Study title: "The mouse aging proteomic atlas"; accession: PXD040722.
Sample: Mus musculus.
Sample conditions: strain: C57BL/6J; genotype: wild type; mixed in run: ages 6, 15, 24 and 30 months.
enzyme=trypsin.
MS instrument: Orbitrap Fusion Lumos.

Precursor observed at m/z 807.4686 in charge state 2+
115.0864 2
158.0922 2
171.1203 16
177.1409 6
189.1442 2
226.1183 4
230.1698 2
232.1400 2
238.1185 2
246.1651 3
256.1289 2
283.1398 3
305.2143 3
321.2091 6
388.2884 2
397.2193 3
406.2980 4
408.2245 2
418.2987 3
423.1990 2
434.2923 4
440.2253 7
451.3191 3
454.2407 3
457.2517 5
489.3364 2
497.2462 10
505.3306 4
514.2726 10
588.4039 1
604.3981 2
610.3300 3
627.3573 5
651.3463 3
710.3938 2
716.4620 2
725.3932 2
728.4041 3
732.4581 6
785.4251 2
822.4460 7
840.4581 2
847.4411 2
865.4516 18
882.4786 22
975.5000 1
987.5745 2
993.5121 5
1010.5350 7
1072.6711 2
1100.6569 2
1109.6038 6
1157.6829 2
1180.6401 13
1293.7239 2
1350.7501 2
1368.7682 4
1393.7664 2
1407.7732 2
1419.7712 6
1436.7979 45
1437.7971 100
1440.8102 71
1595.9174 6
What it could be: unknown
Measured neutral mass: 1612.923 Da